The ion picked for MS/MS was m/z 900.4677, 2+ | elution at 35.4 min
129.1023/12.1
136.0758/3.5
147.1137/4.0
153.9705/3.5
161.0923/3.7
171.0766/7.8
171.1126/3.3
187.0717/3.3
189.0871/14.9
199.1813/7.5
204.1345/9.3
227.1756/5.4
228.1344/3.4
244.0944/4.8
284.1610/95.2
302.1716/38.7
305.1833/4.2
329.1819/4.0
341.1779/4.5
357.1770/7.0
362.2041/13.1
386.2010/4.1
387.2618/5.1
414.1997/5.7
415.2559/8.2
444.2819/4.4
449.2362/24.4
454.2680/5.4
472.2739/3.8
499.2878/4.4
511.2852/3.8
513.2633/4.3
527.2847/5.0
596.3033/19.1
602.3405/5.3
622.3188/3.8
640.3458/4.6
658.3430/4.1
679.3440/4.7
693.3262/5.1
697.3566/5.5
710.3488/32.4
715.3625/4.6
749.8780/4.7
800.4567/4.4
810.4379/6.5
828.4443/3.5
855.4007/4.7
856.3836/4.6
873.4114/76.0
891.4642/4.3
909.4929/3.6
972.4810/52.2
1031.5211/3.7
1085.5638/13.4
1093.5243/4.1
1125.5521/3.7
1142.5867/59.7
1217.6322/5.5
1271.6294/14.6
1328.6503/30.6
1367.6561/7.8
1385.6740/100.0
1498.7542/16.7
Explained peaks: 147.1137 -> y1, 204.1345 -> y2, 305.1833 -> y3, 362.2041 -> y4, 449.2362 -> y5, 596.3033 -> y6, 710.3488 -> y7, 873.4114 -> y8, 972.4810 -> y9, 1085.5638 -> y10, 1142.5867 -> y11, 1271.6294 -> y12, 1328.6503 -> y13, 1385.6740 -> y14, 1498.7542 -> y15, 749.8780 -> y15^2+, 189.0871 -> b2, 302.1716 -> b3, 415.2559 -> b4, 472.2739 -> b5, 658.3430 -> b7, 715.3625 -> b8, 828.4443 -> b9, 129.1023 -> y1-H2O, 855.4007 -> y8-H2O, 856.3836 -> y8-NH3, 1125.5521 -> y11-NH3, 1367.6561 -> y14-H2O, 171.0766 -> b2-H2O, 284.1610 -> b3-H2O, 454.2680 -> b5-H2O, 511.2852 -> b6-H2O, 697.3566 -> b8-H2O, 810.4379 -> b9-H2O, 161.0923 -> a2, 387.2618 -> a4, 444.2819 -> a5, 800.4567 -> a9, 891.4642 -> p-H2O^2+, 171.1126 -> internal LG, 187.0717 -> internal GE, 199.1813 -> internal LL-CO, 227.1756 -> internal LL, 228.1344 -> internal LGG, 244.0944 -> internal GGE, 357.1770 -> internal LGGE, 136.0758 -> Imm-Y
Best candidate: STLLGGEGLVYNFSGTGK, near certain, 99%
Elemental formula: C80H126N20O27
Calculated mass: 1798.9101 Da
Precursor mass error: +6.0 ppm
Matched intensity: 91%
Bonds covered: 16 of 17
Residues whose order the peaks leave open: S1-T2

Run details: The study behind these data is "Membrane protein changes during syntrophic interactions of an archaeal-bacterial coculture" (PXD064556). Organisms in this study: Nitratidesulfovibrio vulgaris str. Hildenborough and Methanococcus maripaludis S2. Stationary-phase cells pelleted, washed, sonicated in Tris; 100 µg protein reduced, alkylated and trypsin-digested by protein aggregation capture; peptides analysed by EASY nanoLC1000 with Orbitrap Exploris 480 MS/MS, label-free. Sample details: treatment: monoculture; material: whole cells; medium: CCMA medium, anaerobic, 37 °C; time: stationary phase. Protease used: trypsin. MS instrument: Orbitrap Exploris 480 | fragmentation: HCD.